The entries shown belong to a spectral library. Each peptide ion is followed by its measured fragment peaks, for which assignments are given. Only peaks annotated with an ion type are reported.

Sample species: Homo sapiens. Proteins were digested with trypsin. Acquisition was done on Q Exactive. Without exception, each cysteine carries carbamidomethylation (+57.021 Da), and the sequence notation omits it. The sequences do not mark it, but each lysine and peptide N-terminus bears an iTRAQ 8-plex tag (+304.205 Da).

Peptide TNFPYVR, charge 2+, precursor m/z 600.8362
175.1191 (100) [y1]
667.3667 (42) [b3]
534.3059 (37) [y4]
520.2991 (36) [b2]
517.2761 (34) [y4-NH3]
795.4166 (24) [y6]
158.0924 (21) [y1-NH3]
257.1613 (17) [y2-NH3]
136.0759 (17) [Imm-Y]
639.3727 (16) [a3]
591.8283 (14) [precursor-H2O++]
681.3741 (13) [y5]
Chance of being right: 95%

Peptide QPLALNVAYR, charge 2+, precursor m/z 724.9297
1016.5891 (100) [y9]
433.2681 (83) [b1]
175.1190 (71) [y1]
806.4520 (17) [y7]
405.2736 (17) [a1]
136.0758 (14) [Imm-Y]
282.1806 (13) [int(PLA)]
158.0923 (11) [y1-NH3]
735.4183 (8) [y6]
919.5375 (8) [y8]
112.0874 (8) [Imm-R-NH3]
622.3318 (8) [y5]
509.3064 (7) [int(PLALN)]
321.1559 (7) [y2-NH3]
Chance of being right: 99%

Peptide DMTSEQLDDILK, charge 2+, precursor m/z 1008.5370
420.2365 (100) [b1]
451.3152 (53) [y1]
1339.5980 (24) [b9]
551.2768 (23) [b2]
996.4589 (22) [b6]
564.4004 (19) [y2]
868.3978 (15) [b5]
652.3259 (14) [b3]
677.4846 (14) [y3]
739.3569 (11) [b4]
1224.5693 (10) [b8]
792.5124 (9) [y4]
634.3107 (9) [b3-H2O]
523.2811 (8) [a2]
1452.6825 (8) [b10]
721.3405 (7) [b4-H2O]
344.1448 (7) [int(LDD)]
1109.5427 (6) [b7]
840.4066 (6) [a5]
1565.7585 (6) [b11]
850.3861 (5) [b5-H2O]
907.5363 (4) [y5]
229.1182 (4) [int(LD)]
624.3311 (4) [a3]
201.1234 (4) [int(LD-CO)]
Chance of being right: 99%

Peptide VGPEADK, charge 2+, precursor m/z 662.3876
404.2775 (100) [b1]
451.3148 (65) [y1]
305.2085 (52) [cleaved tag]
920.4958 (39) [y6]
461.2991 (31) [b2]
376.2842 (29) [a1]
873.4584 (18) [b6]
863.4711 (15) [y5]
637.3790 (13) [y3]
566.3432 (12) [y2]
687.3878 (5) [b4]
Chance of being right: 99%